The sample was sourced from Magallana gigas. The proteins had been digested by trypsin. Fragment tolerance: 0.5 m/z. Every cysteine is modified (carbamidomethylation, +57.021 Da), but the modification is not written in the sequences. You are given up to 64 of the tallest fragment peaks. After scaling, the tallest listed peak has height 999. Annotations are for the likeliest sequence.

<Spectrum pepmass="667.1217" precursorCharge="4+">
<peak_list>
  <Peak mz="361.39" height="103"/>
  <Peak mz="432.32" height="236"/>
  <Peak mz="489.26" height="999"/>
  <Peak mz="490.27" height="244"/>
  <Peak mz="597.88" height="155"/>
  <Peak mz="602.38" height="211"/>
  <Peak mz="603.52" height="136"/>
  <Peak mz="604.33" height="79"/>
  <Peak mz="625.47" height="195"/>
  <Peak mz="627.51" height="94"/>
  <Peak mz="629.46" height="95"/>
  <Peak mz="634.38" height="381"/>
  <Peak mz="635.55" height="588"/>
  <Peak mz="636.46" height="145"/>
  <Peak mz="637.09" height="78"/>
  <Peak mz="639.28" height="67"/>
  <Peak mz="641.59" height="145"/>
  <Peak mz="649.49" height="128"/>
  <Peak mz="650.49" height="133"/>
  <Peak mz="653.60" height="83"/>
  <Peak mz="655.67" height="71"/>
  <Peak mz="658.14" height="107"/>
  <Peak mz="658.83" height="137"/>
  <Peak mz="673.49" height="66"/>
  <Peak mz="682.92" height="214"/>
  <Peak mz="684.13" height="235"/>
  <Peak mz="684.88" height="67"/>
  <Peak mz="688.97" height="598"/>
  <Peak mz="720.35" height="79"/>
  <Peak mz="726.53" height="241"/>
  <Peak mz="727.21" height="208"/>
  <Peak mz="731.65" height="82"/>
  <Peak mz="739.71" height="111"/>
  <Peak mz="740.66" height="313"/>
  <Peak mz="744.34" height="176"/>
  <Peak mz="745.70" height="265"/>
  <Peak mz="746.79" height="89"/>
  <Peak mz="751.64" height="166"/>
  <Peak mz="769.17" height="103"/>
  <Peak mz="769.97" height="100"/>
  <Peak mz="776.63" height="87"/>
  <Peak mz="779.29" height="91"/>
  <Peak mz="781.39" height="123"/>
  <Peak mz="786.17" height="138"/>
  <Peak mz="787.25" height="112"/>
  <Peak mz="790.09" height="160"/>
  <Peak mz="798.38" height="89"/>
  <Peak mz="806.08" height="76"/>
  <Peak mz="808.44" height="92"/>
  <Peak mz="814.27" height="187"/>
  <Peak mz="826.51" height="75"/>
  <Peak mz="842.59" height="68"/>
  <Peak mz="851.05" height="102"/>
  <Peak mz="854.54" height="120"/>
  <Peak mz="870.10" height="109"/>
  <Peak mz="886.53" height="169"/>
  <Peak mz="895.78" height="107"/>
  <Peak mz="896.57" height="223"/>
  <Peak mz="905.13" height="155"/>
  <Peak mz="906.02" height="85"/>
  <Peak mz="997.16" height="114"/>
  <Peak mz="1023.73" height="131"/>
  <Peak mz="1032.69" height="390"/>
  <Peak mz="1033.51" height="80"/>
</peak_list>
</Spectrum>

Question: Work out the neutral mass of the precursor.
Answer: 2664.458 Da, i.e. (m/z − 1.00728) × 4.

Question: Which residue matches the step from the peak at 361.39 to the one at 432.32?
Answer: Measured gap 70.93 versus residue mass 71.04: a match to alanine (A).

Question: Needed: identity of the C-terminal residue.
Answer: R = arginine.

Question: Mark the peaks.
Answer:
ion	m/z
y3	361.39
y4	432.32
y5	489.26
y6	602.38
y7	673.49
y8	744.34
y13++	650.49
y16++	786.17
b12++	634.38
b13++	684.13
b14++	740.66
b15++	790.09
b16++	854.54
b17++	905.13
b19++	997.16
b20++	1032.69
b20-H2O++	1023.73
y5 isotope	490.27

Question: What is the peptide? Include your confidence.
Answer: IIGCTHITAQTAVLVETLAALGASVR
How sure: high, 99%

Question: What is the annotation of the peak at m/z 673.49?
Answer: The peak at m/z 673.49 is assigned to y7, which represents the last 7 residues (ALGASVR), charge 1+.

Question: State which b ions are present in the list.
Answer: b12, b13, b14, b15, b16, b17, b19 and b20.

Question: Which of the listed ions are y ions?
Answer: y3, y4, y5, y6, y7, y8, y13 and y16.